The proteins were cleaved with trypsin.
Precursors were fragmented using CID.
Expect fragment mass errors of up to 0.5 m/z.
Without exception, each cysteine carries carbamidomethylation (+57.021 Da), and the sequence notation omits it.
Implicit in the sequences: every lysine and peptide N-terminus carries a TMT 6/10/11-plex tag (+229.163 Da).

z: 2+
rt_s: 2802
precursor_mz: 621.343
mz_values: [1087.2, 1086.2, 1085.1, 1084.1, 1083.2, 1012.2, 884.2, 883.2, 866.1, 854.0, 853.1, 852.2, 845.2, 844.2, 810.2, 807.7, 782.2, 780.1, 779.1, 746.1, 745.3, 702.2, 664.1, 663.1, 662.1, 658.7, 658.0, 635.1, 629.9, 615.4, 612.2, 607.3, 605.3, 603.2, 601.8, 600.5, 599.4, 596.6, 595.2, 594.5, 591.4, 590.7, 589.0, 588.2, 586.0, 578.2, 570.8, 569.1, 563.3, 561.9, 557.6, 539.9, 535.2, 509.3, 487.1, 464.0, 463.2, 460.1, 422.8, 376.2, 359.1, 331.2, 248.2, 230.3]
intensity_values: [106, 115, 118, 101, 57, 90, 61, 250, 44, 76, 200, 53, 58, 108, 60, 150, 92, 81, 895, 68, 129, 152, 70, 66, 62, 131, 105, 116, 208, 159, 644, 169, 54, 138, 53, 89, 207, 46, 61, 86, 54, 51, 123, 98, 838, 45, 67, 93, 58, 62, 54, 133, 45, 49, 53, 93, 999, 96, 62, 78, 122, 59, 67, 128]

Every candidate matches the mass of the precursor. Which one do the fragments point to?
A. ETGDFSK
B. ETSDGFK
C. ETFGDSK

Best fit: C
b and y ions with a match: 8 for A, 7 for B and 12 for C.

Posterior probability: 98%
Marked peaks: a(1) at 331.2, b(1) at 359.1, y(1) at 376.2, b(2) at 460.1, y(2) at 463.2, y(2)+i at 464.0, y(3) at 578.2, b(3) at 607.3, parent-H2O^2 at 612.2, y(4) at 635.1, b(4) at 664.1, b(5) at 779.1, b(5)+i at 780.1, y(5) at 782.2, y(6) at 883.2, y(6)+i at 884.2